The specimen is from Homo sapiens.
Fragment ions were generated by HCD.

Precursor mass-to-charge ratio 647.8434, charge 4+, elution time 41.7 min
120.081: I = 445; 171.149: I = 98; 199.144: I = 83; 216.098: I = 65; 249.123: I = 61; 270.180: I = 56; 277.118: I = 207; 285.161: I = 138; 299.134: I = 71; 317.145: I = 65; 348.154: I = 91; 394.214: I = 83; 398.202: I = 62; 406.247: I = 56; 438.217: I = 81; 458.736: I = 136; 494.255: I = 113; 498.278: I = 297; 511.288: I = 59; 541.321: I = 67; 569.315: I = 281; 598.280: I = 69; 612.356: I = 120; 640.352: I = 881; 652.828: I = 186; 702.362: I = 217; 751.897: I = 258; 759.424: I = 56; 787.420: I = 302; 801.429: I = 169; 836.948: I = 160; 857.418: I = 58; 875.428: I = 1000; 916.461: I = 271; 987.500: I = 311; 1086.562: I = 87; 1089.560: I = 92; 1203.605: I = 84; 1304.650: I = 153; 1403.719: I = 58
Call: RINNAAFEAVVVTNTIPQEDKMK
Confidence in the match: high, 99%
Calculated monoisotopic mass: 2587.3428 Da
Precursor mass error: +0.6 ppm
Explained intensity: 97%
Source protein: Ribose-phosphate pyrophosphokinase 2 (PRPS2, P11908)
Protein positions: 260-282
Species: Homo sapiens
Precursor neutral mass: 2587.344 Da
Fragment ions:
120.081	immonium F
171.149	int(VV-CO)
199.144	int(VV)
216.098	int(TN)
249.123	int(FE-CO)
270.180	int(AVV)
277.118	int(FE)
285.161	b5²⁺
317.145	y5-NH3²⁺
348.154	int(AFE)
394.214	b7²⁺
406.247	y3
438.217	y7²⁺
458.736	b8²⁺
494.255	b9²⁺
498.278	b4
541.321	a5
569.315	b5
598.280	int(PQEDK)
612.356	a6
640.352	b6
652.828	y11²⁺
702.362	y12²⁺
751.897	y13²⁺
759.424	a7
787.420	b7
801.429	y14²⁺
836.948	y15²⁺
857.418	y7-H2O
875.428	y7
916.461	b8
987.500	b9
1086.562	b10
1089.560	y9
1203.605	y10
1304.650	y11
1403.719	y12